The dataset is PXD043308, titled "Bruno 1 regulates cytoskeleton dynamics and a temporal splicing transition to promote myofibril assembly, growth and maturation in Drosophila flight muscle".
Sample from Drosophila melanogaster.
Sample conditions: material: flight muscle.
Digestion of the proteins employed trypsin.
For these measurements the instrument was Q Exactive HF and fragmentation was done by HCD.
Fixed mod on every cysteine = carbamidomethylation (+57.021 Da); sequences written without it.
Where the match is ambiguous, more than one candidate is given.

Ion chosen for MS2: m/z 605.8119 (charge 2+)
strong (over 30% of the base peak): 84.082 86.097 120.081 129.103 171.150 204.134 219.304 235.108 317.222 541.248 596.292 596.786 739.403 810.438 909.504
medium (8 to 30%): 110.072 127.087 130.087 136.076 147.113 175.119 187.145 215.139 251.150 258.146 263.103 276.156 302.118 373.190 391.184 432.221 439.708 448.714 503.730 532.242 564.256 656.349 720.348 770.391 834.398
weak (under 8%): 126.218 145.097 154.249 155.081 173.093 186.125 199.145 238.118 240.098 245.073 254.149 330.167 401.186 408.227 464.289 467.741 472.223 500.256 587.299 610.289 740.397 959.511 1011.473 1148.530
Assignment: GPM[Oxidation]VASTSFLGK (confidence 99%)
Modified residues: oxidation on M3; Formula: C53H87N13O17S; Calculated monoisotopic mass: 1209.6064 Da; Precursor error: +2.4 ppm; Backbone bonds with an ion: 8 of 11; Protein: Large ribosomal subunit protein mL39 (mRpL39, Q9VUJ0); Residues whose order the peaks leave open: G1-P2, S6-S8
Ions assigned: 84.082 = K-NH3 immonium, 86.097 = L/I immonium, 120.081 = F immonium, 127.087 = a2, 129.103 = y1-H2O, 130.087 = y1-NH3, 147.113 = y1, 155.081 = b2, 186.125 = y2-H2O, 204.134 = y2, 238.118 = b3-CH4SO, 258.146 = internal VAS, 302.118 = b3, 317.222 = y3, 373.190 = a4, 401.186 = b4, 408.227 = b5-CH4SO, 464.289 = y4, 472.223 = b5, 541.248 = b6-H2O, 739.403 = y7, 810.438 = y8, 909.504 = y9